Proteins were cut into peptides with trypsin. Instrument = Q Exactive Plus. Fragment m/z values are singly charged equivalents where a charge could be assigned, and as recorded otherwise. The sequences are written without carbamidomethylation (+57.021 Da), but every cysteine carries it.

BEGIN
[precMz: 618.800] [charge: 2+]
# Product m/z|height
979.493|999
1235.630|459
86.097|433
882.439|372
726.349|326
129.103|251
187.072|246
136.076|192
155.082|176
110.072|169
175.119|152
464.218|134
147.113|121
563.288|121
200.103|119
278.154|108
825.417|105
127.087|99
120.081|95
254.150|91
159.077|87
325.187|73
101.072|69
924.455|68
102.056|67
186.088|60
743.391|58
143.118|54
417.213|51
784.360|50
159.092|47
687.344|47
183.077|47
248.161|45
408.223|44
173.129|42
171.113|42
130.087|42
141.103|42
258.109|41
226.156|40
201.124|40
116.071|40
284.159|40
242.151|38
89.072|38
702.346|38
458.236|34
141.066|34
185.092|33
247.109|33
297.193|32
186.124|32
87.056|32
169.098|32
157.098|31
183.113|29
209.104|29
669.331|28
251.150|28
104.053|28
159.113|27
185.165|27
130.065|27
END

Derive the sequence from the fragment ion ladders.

Given a precursor m/z of 618.800 and a charge of 2+, the neutral mass equals 1235.585 Da.

Take water plus a proton (19.018) as the start and read the y series from the C-terminus:
y1 147.113: +128.095 = K
y2 278.154: +131.041 = M
y? 464.218: +186.064 = tentatively W, or A + D, or E + G, order unknown
y? 563.288: +99.070 = V
y? 726.349: +163.061 = Y
y? 825.417: +99.068 = V
y? 882.439: +57.022 = G
y? 979.493: +97.054 = P
What remains between the final y ion and the whole peptide (MH+)? 257.10 = tentatively A + W, or C(+57.02) + P, or E + Q, order unknown

b series read N-terminus first; origin at a proton (1.007):
b? 187.072: +186.065 = tentatively W, or A + D, or E + G, order unknown
b? 258.109: +71.037 = A

What the steps support is [gap 186.065]APGVYV[gap 186.064]MK; they leave the rest open.

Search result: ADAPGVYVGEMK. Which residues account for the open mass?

186.065: AD, 186.064 by calculation
186.064: GE, 186.064 by calculation
Peptide mass: 1235.586 Da (calculated).

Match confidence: 0.99
Fragment assignments: 979.493 (y9), 882.439 (y8), 726.349 (y6), 129.103 (y1-H2O), 187.072 (b2), 136.076 (immonium Y), 155.082 (internal-PG), 464.218 (y4), 147.113 (y1), 563.288 (y5), 278.154 (y2), 825.417 (y7), 127.087 (internal-PG-CO), 254.150 (internal-PGV), 159.077 (a2), 325.187 (internal-APGV), 102.056 (immonium E), 417.213 (internal-PGVY), 130.087 (y1-NH3), 141.103 (internal-AP-CO), 258.109 (b3), 169.098 (internal-AP), 157.098 (internal-GV), 104.053 (immonium M)